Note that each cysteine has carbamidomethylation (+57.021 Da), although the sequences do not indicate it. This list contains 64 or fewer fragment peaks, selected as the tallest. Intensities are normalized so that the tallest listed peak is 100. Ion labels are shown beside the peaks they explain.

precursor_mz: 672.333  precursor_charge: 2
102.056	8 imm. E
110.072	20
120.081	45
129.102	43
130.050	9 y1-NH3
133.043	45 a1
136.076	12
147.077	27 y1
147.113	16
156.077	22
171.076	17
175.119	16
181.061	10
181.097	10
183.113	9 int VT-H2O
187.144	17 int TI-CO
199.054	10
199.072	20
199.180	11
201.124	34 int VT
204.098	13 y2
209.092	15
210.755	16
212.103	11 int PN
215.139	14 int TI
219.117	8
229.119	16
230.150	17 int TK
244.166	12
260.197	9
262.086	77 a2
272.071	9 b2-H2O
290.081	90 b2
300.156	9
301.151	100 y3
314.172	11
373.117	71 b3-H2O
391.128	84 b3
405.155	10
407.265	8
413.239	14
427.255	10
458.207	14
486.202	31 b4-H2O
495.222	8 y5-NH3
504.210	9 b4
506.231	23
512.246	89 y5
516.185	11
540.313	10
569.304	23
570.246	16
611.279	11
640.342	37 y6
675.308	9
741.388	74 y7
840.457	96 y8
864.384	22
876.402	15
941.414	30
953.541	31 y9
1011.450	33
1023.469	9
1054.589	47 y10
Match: CETIVTKPNPGQ
Probability correct: 99%
Mods: only the fixed ones; Formula: C56H94N16O20S; Monoisotopic mass: 1342.6551 Da; Share of listed intensity explained: 63%; Bonds covered: 9 of 11; Source protein: Protocadherin-like protein (LOC116305706, A0A6P8J133); Protein positions: 4222-4233; Precursor neutral mass: 1342.651 Da; Specificity: one end was not made by the enzyme

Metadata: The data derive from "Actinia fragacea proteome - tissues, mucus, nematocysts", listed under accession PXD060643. Sample: Actinia fragacea. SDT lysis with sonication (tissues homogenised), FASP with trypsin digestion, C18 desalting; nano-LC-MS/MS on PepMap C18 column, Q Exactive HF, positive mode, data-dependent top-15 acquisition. Sample conditions: extract: SDT buffer protein extract, trypsin digest. The sample was digested using trypsin. Measured on Q Exactive HF (HCD).